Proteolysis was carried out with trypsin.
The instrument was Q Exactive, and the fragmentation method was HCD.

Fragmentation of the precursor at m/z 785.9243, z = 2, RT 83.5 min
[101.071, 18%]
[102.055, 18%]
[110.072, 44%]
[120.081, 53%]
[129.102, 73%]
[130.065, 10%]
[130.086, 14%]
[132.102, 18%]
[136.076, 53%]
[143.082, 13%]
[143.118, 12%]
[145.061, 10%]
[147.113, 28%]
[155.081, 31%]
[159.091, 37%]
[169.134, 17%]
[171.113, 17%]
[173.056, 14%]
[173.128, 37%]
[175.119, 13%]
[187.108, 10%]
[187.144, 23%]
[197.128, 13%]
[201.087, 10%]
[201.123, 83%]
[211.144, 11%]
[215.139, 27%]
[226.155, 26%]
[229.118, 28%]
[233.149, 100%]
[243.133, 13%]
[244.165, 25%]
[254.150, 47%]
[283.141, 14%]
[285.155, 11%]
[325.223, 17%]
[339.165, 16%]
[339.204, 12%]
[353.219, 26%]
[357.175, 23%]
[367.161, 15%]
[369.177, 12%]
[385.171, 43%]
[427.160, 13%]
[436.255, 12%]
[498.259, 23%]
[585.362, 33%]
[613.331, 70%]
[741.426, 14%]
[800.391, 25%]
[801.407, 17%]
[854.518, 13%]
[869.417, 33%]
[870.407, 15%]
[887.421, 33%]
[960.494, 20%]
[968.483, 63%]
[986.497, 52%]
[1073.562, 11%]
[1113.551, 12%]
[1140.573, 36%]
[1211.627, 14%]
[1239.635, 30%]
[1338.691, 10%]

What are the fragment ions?
y1 +L 132.102
y2 +T 233.149
y6 585.362
b2 +DL 229.118
b7 800.391
b8 +S 887.421
b9 +V 986.497
b11 +PG 1140.573
b12 +V 1239.635
b13 +V 1338.691
y2-H2O 215.139
b4-H2O 369.177
b8-H2O 869.417
b9-H2O 968.483
a2 201.123
int. PG 155.081
int. VP-CO 169.134
int. SV 187.108
int. VP 197.128
int. VPG 254.150
int. VPGV 353.219
H immonium 110.072
Y immonium 136.076

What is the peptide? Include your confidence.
{"DLASLYHSVPGVVTL": 0.99}

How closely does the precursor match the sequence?
Computed m/z 785.9274, giving -4.0 ppm error.

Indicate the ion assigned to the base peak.
At m/z 233.149: y2, corresponding to the last 2 residues (TL), charge 1+.